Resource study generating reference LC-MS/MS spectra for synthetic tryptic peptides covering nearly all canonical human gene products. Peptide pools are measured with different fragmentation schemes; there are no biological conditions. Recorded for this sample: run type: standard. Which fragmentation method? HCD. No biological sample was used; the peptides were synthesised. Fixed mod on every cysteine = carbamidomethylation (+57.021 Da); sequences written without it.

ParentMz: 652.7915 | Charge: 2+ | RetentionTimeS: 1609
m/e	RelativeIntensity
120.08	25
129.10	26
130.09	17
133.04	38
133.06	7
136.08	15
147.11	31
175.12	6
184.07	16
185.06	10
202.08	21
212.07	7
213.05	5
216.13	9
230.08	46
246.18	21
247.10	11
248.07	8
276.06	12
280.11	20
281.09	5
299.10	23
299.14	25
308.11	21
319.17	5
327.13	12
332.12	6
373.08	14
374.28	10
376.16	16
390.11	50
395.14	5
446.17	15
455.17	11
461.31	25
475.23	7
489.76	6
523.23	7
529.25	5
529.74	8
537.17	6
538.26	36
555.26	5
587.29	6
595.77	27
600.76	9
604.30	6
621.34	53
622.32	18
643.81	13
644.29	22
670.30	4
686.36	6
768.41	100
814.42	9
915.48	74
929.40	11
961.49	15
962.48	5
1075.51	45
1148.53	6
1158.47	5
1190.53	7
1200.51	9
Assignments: y1+ +K 147.11, y2+ +V 246.18, y3+ +K 374.28, y4+ +S 461.31, y5+ +C 621.34, y6+ +F 768.41, y7+ +F 915.48, y8+ +C 1075.51, y8++ 538.26, y9+ +D 1190.53, y9++ 595.77, b2+ +ND 230.08, b3+ +C 390.11, b4+ +F 537.17, b9+ 1158.47, y1-H2O+ 129.10, y1-NH3+ 130.09, y8-H2O++ 529.25, y8-NH3++ 529.74, b2-H2O+ 212.07, b2-NH3+ 213.05, b3-NH3+ 373.08, a2+ 202.08, int SK 216.13, int CS 248.07, int DC 276.06, int CF-CO 280.11, int CF 308.11, int CSK 376.16, int FCS 395.14, int CFF 455.17, int CSKV 475.23, int FCSK 523.23, immonium F 120.08, immonium C(cam) 133.04
Match: NDCFFCSKVK
Probability: 0.99
PTMs: only the fixed ones | Molecular formula: C56H85N15O17S2 | Bonds covered: 9 of 9 | Observed mass: 1303.568 Da | Order taken from the database: none